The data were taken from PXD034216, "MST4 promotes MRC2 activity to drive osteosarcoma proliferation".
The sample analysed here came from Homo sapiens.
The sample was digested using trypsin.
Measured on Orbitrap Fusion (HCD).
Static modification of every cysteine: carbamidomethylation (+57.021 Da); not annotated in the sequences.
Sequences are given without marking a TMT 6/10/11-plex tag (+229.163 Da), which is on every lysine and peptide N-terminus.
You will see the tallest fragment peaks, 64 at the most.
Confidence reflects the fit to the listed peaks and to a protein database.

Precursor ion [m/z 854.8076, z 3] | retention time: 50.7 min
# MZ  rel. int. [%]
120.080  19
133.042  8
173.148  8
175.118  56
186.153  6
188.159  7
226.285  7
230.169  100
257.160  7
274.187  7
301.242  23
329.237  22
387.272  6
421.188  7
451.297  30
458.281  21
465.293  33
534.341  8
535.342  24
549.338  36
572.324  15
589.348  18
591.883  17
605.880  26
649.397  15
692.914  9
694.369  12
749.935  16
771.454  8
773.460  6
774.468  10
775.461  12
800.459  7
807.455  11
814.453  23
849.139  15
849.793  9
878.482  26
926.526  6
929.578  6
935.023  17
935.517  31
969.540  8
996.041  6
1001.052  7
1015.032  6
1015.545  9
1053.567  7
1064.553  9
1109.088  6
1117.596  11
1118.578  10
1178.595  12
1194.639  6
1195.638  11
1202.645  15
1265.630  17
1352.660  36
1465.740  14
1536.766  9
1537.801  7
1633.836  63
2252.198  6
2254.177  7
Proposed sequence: VENKPALSSNEQLCFLVR (secure, 99%)
Chemical formula: C107[13C]8H190N28[15N]2O33S
Calculated mass: 2561.4041 Da
Precursor mass error: -1.2 ppm
Cleavages seen: 17 of 17
Observed mass: 2561.401 Da
Annotation:
230.169  tag ion
1633.836  y14
175.118  y1
1352.660  y11
549.338  b6²⁺
465.293  b4²⁺
935.517  y7
878.482  b12²⁺
605.880  b7²⁺
814.453  b11²⁺
301.242  a1
329.237  b1
458.281  b2
120.080  Imm-F
1265.630  y10
935.023  b13²⁺
749.935  b10²⁺
572.324  b3
649.397  b8²⁺
849.139  precursor-NH3³⁺
1465.740  y12
1178.595  y9
694.369  y5
807.455  y6
1117.596  y17²⁺
692.914  b9²⁺
1536.766  y13
1064.553  y8
534.341  y4
133.042  Imm-C(cam)
421.188  internal LCF
257.160  y2-NH3
274.187  y2
929.578  b4
996.041  y15²⁺
1194.639  b17²⁺
1015.032  b14²⁺
387.272  y3
1109.088  y17-NH3²⁺